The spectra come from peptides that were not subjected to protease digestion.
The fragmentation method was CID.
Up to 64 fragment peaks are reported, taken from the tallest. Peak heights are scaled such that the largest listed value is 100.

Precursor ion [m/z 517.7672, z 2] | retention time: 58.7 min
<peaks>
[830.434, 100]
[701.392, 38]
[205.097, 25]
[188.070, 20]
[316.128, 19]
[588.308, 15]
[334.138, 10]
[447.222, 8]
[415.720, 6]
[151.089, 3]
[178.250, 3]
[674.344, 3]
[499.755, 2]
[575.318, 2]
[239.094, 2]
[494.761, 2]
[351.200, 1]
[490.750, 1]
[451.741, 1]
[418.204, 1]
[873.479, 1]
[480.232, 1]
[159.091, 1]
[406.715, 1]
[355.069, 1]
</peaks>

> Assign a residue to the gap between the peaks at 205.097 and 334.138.
They sit 129.041 apart, and that matches glutamate (E) (residue mass 129.043).

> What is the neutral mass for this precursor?
First m/z − 1.00728, then × 2: 1033.520 Da.

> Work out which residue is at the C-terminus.
Tryptophan (W).

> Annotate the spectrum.
205.097 is y1 +W | 334.138 is y2 +E | 447.222 is y3 +L | 418.204 is b4 | 588.308 is b6 +GL | 701.392 is b7 +L | 351.200 is b7++ | 830.434 is b8 +E | 415.720 is b8++ | 316.128 is y2-H2O | 406.715 is b8-H2O++ | 159.091 is immonium W

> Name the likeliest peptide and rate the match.
RSSSGLLEW - 99%

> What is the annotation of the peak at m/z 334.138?
The ion y2 accounts for m/z 334.138: the last 2 residues (EW), charge 1+.

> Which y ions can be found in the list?
y1, y2 and y3.

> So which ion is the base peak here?
The identity of the m/z 830.434 peak is b8: the first 8 residues (RSSSGLLE), charge 1+.